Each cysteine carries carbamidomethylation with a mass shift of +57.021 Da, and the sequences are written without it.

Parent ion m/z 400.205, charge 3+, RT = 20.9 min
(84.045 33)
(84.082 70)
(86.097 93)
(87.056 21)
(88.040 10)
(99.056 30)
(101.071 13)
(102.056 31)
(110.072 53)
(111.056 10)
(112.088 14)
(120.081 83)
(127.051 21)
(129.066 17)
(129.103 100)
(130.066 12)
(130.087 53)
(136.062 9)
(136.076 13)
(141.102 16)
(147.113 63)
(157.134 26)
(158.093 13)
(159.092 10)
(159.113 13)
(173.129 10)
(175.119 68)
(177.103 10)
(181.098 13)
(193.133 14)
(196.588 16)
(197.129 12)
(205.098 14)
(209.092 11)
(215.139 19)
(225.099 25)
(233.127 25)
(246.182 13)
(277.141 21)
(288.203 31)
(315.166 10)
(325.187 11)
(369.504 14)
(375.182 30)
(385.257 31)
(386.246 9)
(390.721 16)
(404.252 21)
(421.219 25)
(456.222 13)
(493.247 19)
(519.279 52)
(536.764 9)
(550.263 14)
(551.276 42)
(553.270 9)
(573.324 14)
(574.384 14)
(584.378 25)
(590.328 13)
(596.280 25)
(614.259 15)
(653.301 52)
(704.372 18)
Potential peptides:
  PSRPDM(ox)NPIR (prob. 98%)
Mods: oxidation on M6 | Elemental formula: C49H83N17O16S | Calculated mass: 1197.5924 Da | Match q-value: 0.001 | Protein's organism: Homo sapiens | Neutral mass: 1197.593 Da | Order not fixed by the main ion series: S2-D5, M6-N7
Peak identities: {"imm. L/I": 86.097, "imm. N": 87.056, "imm. D": 88.040, "imm. R-NH3": 112.088, "y1-NH3": 158.093, "y1": 175.119, "y3 2+": 193.133, "b5 2+": 277.141, "y2": 288.203, "int. NPI": 325.187, "y3": 385.257, "b4-NH3": 421.219, "int. SRPD": 456.222, "y9-CH4SO 2+": 519.279, "y9 2+": 551.276, "b5": 553.270}

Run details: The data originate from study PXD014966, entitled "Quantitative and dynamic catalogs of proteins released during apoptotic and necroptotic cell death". Sample from Homo sapiens. Sample conditions: time: 7 h; method: label-free. The protein sample was treated with trypsin for digestion. The fragments were produced by HCD.